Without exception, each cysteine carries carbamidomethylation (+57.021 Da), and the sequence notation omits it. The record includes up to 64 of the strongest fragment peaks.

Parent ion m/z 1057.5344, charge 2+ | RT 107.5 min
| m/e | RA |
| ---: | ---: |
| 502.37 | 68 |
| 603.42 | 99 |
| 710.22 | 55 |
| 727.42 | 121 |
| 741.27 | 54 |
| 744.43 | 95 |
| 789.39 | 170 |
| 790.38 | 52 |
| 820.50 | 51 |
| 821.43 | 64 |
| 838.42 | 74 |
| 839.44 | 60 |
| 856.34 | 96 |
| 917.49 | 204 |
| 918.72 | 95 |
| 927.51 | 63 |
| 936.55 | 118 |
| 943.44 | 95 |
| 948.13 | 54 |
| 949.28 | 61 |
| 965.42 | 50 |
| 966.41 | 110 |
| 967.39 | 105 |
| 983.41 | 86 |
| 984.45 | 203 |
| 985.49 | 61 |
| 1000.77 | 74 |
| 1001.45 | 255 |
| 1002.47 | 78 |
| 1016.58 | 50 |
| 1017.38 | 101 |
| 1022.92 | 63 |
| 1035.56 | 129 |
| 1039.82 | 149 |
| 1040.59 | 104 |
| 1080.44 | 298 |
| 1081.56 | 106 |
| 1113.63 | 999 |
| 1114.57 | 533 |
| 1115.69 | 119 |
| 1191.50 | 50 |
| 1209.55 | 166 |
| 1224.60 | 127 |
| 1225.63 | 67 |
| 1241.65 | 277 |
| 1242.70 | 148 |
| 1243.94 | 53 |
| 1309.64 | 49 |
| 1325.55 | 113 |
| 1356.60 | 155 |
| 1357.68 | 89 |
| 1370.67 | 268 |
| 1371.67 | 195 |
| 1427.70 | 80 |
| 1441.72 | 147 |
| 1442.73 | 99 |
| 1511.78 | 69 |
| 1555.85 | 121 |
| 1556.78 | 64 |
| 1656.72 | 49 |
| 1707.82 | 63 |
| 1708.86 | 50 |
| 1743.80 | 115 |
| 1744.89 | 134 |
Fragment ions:
1113.63  y9
1114.57  y9 13C
1080.44  b10-H2O
1241.65  y10
1370.67  y11
1001.45  b9
917.49  y7
984.45  b9-NH3
1371.67  y11 13C
789.39  y6
1242.70  y10 13C
1441.72  y12
1744.89  y15 13C
1224.60  y10-NH3
1555.85  y13
936.55  y16 2+
1743.80  y15
1325.55  b12
1081.56  b10-H2O 13C
1442.73  y12 13C
603.42  y5
856.34  b8-NH3
744.43  b7
983.41  b9-H2O
1002.47  b9 13C
1000.77  y17 2+
1511.78  b13
502.37  y4
1225.63  y10-NH3 13C
1556.78  y13 13C
1707.82  b15-H2O
927.51  y16-H2O 2+
985.49  b9-NH3 13C
790.38  y6 13C
1016.58  y8
1656.72  y14
Putative peptide: NQQSTNAEQPVQWTLLEK
Estimated probability: 0.99
Formula: C91H144N26O32
Matched intensity: 71%

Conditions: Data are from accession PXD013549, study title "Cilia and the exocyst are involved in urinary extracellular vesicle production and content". In terms of species, the sample is from Canis lupus familiaris. Sample conditions: strain: MDCK; material: extracellular vesicles from conditioned medium; medium: MEM with 5% exosome-depleted FBS; extract: ultracentrifugation pellet, tryptic digest. enzyme=trypsin. The measurements were made on LTQ Orbitrap Elite. Fragment m/z values are accurate only to about 0.5.